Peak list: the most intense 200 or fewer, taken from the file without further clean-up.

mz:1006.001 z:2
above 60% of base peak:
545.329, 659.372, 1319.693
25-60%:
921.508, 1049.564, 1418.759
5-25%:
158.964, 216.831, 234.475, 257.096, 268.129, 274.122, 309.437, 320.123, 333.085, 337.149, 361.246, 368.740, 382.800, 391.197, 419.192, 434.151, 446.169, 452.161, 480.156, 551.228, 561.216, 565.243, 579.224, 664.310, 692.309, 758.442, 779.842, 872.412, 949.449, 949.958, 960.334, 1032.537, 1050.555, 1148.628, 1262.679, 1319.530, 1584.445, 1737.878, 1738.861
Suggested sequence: IC[+57.0215]N[+0.9840]GFVGNVQYVNPSTIK
Estimated confidence: 98%
Lower-ranked matches: n/a
PTMs: carbamidomethylation on C2 and deamidation on N3
Chemical formula: C89H139N23O28S
Explained intensity: 75%
Bonds covered: 13 of 17
Protein: Putative membrane-associated heat shock protein (NVIE_007730, A0A060HP69)
Protein positions: 84-101
Measured neutral mass: 2009.987 Da
Fragment assignments:
  274.122 b2
  320.123 int N[+0.9840]GF
  333.085 int C[+57.0215]N[+0.9840]G
  361.246 y3
  391.197 int VQY
  419.192 int N[+0.9840]GFV
  446.169 b4
  480.156 int C[+57.0215]N[+0.9840]GF
  545.329 y5
  659.372 y6
  664.310 a6
  692.309 b6
  758.442 y7
  921.508 y8
  949.449 y17^2
  949.958 y17^2 iso1
  1032.537 y9-NH3
  1049.564 y9
  1148.628 y10
  1262.679 y11
  1319.693 y12
  1418.759 y13
  1737.878 y16

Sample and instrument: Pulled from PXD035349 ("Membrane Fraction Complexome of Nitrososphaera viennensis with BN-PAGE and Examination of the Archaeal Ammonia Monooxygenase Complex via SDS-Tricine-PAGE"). Source organism: Nitrososphaera viennensis EN76. Experimental condition: strain: EN76; material: membrane fraction; medium: freshwater medium with ammonium chloride and pyruvate; setting: continuous bioreactor culture; extract: n-dodecyl-beta-D-maltoside solubilised membrane proteins, gel bands. The sample was digested using trypsin. Recorded on Q Exactive HF. The peak lists were processed by MaxQuant, which moves fragments of known charge to their 1+ m/z.